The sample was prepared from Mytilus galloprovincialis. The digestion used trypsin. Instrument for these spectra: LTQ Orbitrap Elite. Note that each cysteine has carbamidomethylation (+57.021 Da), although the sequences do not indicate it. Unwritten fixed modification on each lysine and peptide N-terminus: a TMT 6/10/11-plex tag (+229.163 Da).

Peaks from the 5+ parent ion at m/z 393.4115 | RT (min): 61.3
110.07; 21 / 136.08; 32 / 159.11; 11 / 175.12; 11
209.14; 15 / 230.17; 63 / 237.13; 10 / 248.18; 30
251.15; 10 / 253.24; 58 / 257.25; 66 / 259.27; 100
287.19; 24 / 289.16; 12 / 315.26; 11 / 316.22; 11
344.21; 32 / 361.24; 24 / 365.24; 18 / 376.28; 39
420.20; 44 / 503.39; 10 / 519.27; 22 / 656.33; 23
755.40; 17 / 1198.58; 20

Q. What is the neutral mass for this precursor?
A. 1962.021 Da, calculated as (m/z − 1.00728) × 5.

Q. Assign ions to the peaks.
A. 175.12 y1 +R, 289.16 y3 +GG, 420.20 y4 +M, 519.27 y5 +V, 656.33 y6 +H, 755.40 y7 +V, 287.19 b1 +G, 344.21 b2 +G, 316.22 a2, 110.07 imm. H, 136.08 imm. Y, 230.17 intact tag

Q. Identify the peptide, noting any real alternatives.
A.
1. GGQSVYHLHVHVMGGR (prob. 99%)

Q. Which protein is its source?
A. Histidine triad (HIT) family protein (MGAL_10B094417, A0A8B6C7Q3), residues 104 to 119.

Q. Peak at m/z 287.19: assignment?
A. Ion b1 is the peak at m/z 287.19: the first residue (G), charge 1+.

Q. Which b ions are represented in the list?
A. b1 and b2.